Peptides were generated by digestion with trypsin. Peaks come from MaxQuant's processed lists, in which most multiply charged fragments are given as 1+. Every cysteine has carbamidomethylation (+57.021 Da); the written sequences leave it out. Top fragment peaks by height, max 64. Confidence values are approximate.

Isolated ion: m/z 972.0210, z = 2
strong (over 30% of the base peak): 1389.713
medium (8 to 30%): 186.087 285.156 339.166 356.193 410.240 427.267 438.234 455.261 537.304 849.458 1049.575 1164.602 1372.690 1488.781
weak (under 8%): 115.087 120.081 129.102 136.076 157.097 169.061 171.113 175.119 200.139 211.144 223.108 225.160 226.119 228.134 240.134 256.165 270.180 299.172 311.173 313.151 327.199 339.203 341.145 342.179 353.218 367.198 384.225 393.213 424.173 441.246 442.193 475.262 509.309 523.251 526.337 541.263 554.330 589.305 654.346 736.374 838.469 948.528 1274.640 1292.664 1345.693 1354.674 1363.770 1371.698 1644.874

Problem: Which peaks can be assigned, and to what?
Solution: y1 175.119 | y4 475.262 | y5 589.305 | y6 736.374 | y7 849.458 | y8 948.528 | y9 1049.575 | y10 1164.602 | y11 1292.664 | y12 1389.713 | y13 1488.781 | y15 1644.874 | b2 186.087 | b3 299.172 | b4 356.193 | b5 455.261 | b6 554.330 | y11-H2O 1274.640 | y12-H2O 1371.698 | y12-NH3 1372.690 | b2-NH3 169.061 | b4-NH3 339.166 | b5-NH3 438.234 | b6-NH3 537.304 | a5 427.267 | a6 526.337 | int GV-CO 129.102 | int GV 157.097 | int IG 171.113 | int NI-CO 200.139 | int PQ 226.119 | int NI 228.134 | int GVV 256.165 | int IGV 270.180 | int NIG 285.156 | int PQD 341.145 | int GVVP 353.218 | int NIGV 384.225 | int PQDT 442.193 | int PQDTV 541.263 | int PQDTVL 654.346 | imm F 120.081

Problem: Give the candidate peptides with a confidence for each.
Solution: ANIGVVPQDTVLFNNSVR [0.98]

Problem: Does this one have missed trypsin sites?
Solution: No missed sites.

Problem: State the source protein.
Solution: ATP-binding cassette sub-family B member 6 (SFRICE_007807, A0A2H1VR01, Spodoptera frugiperda), residues 647 to 664 (other genes whose proteins hold it: 2).

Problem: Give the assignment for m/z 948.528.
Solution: For m/z 948.528, the assignment is y8: the last 8 residues (VLFNNSVR), charge 1+.

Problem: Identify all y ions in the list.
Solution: y1, y4, y5, y6, y7, y8, y9, y10, y11, y12, y13 and y15.